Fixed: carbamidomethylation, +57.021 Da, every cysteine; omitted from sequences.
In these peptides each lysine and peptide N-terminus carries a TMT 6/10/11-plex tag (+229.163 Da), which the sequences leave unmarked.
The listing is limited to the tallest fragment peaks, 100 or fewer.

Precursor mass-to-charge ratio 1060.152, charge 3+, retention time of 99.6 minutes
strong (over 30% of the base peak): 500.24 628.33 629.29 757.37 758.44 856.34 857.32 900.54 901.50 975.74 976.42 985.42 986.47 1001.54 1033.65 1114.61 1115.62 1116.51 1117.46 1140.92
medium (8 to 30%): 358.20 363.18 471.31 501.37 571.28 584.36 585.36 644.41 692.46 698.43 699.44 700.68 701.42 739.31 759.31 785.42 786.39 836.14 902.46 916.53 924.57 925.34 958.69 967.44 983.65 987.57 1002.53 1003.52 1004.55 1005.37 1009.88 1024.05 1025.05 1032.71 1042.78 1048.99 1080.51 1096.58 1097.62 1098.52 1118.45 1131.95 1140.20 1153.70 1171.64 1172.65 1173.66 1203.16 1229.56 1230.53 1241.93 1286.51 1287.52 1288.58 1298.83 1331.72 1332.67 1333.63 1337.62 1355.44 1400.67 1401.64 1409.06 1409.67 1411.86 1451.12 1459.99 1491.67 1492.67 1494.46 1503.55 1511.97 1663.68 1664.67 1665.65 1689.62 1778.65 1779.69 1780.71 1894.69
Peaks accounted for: 363.18 = y3; 500.24 = y4; 571.28 = y5; 628.33 = y6; 757.37 = y7; 856.34 = y8; 985.42 = y9; 1116.51 = y10; 1229.56 = y11; 1286.51 = y12; 1400.67 = y13; 700.68 = y13²⁺; 924.57 = y17²⁺; 1140.20 = y21²⁺; 358.20 = b1; 471.31 = b2; 584.36 = b3; 698.43 = b4; 785.42 = b5; 900.54 = b6; 1001.54 = b7; 1114.61 = b8; 1171.64 = b9; 1331.72 = b10; 1491.67 = b11; 1663.68 = b13; 975.74 = b16²⁺; 739.31 = y7-H2O; 967.44 = y9-H2O; 1096.58 = b8-H2O; 585.36 = b3 13C; 629.29 = y6 13C; 699.44 = b4 13C; 901.50 = b6 13C; 986.47 = y9 13C; 1002.53 = b7 13C; 1115.62 = b8 13C; 1117.46 = y10 13C; 1230.53 = y11 13C; 1401.64 = y13 13C; 1664.67 = b13 13C
Putative peptide: QILNSDTIGCCGDDNGLMEVEGAHTSR
How sure: 0.99
Modified residues: only the fixed ones
Molecular formula: C124[13C]4H209N38[15N]O49S3
Monoisotopic mass: 3177.4328 Da
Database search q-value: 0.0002
Observed mass: 3177.434 Da
Residues the ladder does not order: G12-D13, T25-R27

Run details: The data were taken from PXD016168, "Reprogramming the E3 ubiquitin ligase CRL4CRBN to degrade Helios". The sample comes from Homo sapiens. Conditions of this sample: run type: fraction series; strain: Jurkat; material: cells; health: T-cell acute lymphoblastic leukemia cell line; time: 4 hours; tmt channels: vehicle (DMSO) x3, ALV1 1 µM, ALV2 1 µM; fraction: 1. The proteins had been digested by trypsin. The peptide ions were fragmented by CID; the mass spectrometer was Orbitrap Fusion Lumos. Fragment m/z values are accurate only to about 0.5.